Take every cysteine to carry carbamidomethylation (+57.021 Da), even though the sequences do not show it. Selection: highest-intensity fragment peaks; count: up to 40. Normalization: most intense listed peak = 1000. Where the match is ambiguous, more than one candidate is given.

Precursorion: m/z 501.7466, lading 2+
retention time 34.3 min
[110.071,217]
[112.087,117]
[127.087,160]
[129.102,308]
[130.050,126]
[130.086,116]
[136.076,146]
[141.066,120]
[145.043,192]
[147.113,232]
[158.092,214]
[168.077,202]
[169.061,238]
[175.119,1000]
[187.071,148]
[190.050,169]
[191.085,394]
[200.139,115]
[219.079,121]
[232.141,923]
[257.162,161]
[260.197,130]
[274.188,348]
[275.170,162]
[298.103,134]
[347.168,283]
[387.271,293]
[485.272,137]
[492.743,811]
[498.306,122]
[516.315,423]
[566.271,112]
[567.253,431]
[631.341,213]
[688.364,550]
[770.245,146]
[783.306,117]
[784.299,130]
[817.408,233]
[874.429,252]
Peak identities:
y1: 175.119
y2: 274.188
y3: 387.271
y4: 516.315
y5: 631.341
y6: 688.364
y7: 817.408
y8: 874.429
y2-NH3: 257.162
y4-H2O: 498.306
b2-H2O: 168.077
b2-NH3: 169.061
b3-NH3: 298.103
a2: 158.092
parent-H2O++: 492.743
int GE: 187.071
imm(R-NH3): 112.087
Leading candidate: QGEGDEIVR
ID confidence: confident, 99%
Mods: none
Calculated monoisotopic mass: 1001.4778 Da
Mass error: +0.9 ppm
Cleavages seen: 8 of 8
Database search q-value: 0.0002
Taxon: Bombyx mori
Order not fixed by the main ion series: none

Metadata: Sample species: Bombyx mori. Recorded for this sample: material: whole animal; time: egg, freshly laid (white); stage: egg. Enzyme used for proteolysis: trypsin. Peptides were fragmented with HCD and the spectra were recorded on Orbitrap Exploris 480.